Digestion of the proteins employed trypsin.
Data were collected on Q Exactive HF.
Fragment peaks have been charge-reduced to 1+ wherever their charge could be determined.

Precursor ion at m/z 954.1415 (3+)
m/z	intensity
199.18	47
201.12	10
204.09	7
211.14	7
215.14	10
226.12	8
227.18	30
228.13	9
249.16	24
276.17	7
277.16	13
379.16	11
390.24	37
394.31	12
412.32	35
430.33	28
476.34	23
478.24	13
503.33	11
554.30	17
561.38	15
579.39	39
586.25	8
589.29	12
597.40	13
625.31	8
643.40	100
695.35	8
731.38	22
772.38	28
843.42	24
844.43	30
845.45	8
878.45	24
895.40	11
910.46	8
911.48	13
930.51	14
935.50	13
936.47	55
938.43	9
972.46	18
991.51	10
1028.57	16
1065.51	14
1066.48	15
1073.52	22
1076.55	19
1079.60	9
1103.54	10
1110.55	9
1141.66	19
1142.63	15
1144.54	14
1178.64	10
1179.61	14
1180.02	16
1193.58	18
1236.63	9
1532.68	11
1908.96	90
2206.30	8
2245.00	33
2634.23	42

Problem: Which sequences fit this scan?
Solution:
1) IIYLLNQGEHFGTTEATEAFFAMTR	99%

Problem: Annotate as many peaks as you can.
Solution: 936.47: b17-NH3++, 199.18: a2, 2634.23: y23, 390.24: b3, 2245.00: y20, 227.18: b2, 772.38: y6, 843.42: y7, 1073.52: y9, 972.46: y8, 1144.54: y10, 478.24: y4, 1532.68: y14, 503.33: b4, 625.31: y5, 276.17: y2

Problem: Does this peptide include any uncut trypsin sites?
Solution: No, none.

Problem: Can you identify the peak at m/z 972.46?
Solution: The identity of the m/z 972.46 peak is y8: the last 8 residues (EAFFAMTR), charge 1+.

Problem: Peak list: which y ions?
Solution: y2, y4, y5, y6, y7, y8, y9, y10, y14, y20 and y23.